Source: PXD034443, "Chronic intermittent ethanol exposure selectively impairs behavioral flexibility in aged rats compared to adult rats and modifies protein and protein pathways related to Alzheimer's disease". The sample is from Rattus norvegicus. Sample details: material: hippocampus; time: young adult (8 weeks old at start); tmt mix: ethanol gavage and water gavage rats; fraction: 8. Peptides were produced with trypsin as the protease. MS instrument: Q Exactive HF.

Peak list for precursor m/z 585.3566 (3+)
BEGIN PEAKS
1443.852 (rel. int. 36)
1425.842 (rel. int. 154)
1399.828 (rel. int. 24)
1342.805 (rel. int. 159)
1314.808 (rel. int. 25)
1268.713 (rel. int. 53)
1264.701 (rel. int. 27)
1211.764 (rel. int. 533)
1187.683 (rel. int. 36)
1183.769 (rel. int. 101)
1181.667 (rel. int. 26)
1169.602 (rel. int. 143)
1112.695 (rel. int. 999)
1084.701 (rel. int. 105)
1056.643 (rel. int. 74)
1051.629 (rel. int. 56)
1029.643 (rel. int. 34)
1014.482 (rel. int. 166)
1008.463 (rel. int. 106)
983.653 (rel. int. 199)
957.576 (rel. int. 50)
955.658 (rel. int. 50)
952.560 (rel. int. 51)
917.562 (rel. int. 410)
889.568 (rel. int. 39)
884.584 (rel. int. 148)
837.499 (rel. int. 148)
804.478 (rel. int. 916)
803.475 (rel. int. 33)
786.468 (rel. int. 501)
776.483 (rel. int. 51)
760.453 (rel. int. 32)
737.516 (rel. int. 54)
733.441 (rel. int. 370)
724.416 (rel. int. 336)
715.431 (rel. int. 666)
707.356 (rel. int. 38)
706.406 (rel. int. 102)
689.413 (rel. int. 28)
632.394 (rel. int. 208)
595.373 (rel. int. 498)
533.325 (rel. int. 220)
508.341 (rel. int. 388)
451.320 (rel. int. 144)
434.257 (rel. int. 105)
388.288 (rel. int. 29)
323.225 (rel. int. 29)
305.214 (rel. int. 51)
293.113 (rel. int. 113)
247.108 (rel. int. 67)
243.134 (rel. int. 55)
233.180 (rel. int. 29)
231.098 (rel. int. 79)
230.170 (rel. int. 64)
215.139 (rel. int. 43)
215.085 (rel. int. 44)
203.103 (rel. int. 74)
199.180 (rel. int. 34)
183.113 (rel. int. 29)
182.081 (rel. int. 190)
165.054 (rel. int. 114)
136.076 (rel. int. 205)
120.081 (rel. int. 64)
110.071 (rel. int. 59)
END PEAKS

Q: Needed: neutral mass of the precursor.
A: Computed: 1753.048 Da. Method: (m/z − 1.00728) × 3.

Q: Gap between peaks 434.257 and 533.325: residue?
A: The interval measures 99.068 and matches valine (V), residue mass 99.068.

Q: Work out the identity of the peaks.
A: 215.14 [int IE-28] | 243.13 [int IE] | 305.21 [tag ion] | 434.26 [b(1)] | 451.32 [y(1)] | 508.34 [y(2)] | 533.33 [b(2)] | 595.37 [y(3)] | 632.39 [b(3)] | 706.41 [y(4)-18] | 715.43 [b(4)-18] | 724.42 [y(4)] | 733.44 [b(4)] | 776.48 [a(5)] | 786.47 [b(5)-18] | 804.48 [b(5)] | 837.50 [y(5)] | 889.57 [a(6)] | 917.56 [b(6)]

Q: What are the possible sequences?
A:
- (+304.21)-EVVTAIIESGK(+304.21), 99%

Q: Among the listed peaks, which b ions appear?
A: b1, b2, b3, b4, b5 and b6.